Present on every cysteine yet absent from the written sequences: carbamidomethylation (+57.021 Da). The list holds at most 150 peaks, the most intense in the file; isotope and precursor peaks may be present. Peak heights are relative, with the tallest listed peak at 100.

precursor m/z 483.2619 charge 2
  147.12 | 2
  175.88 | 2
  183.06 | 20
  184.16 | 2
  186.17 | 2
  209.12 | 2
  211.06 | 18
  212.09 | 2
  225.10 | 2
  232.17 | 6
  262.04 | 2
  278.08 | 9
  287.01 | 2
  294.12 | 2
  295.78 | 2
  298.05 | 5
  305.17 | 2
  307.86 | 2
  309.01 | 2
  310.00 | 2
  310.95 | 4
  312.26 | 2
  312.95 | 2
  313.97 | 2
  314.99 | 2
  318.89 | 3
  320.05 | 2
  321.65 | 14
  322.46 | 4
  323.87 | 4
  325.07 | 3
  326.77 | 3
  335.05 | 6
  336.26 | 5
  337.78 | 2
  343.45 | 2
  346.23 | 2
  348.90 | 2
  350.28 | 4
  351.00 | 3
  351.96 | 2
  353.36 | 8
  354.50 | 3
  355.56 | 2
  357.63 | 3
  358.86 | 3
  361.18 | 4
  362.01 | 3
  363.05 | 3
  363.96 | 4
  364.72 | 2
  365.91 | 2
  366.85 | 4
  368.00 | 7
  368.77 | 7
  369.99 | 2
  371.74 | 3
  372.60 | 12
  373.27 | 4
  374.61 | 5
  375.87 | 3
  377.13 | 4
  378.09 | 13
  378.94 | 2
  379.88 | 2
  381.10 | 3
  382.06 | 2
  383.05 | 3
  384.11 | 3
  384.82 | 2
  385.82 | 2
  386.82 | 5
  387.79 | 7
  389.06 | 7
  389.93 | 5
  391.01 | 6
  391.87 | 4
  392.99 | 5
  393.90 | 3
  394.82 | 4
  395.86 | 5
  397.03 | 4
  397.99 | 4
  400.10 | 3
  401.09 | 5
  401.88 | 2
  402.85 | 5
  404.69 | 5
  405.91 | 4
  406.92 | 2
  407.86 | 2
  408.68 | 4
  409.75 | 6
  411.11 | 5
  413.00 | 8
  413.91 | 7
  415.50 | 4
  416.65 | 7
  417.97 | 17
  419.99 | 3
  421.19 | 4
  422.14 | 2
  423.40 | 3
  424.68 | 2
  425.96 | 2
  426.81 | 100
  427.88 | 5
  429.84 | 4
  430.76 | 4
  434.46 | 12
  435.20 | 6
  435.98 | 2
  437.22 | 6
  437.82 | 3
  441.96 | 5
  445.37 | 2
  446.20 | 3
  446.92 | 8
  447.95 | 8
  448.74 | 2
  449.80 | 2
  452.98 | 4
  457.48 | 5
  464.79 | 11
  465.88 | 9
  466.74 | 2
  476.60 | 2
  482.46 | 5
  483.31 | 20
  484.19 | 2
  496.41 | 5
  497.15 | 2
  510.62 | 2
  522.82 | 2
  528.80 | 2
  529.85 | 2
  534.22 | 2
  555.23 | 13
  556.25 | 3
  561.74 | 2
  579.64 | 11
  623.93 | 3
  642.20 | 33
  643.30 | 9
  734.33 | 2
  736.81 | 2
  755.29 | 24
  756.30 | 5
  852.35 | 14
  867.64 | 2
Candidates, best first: {"IPISHGEGR": 0.99}
Formula: C41H68N14O13 | Precursor mass error: +0.2 ppm | Matched intensity: 35% | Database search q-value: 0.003 | Source protein: Phosphoribosylamine--glycine ligase (purD, D6GSD6) | Protein positions: 1565-1573 | Organism: Filifactor alocis | Neutral mass: 964.509 Da | Order not fixed by the main ion series: H5-G6, E7-R9
Assignments:
183.06	a2
211.06	b2
278.08	y5++
321.65	y6++
361.18	y3
378.09	y7++
400.10	y4-H2O
411.11	b4
426.81	y8++
555.23	y5
556.25	y5 13C
642.20	y6
643.30	y6 13C
755.29	y7
756.30	y7 13C
852.35	y8

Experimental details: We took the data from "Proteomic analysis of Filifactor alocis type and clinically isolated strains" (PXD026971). Species of origin: Filifactor alocis. Sample conditions: material: cells; medium: fastidious anaerobe agar; time: 3 days; extract: tryptic digest (PreOmics iST). The sample was digested using trypsin. Mass spectrometer Orbitrap Fusion, fragmentation HCD. Fragment masses are of low resolution, good to about 0.5 m/z.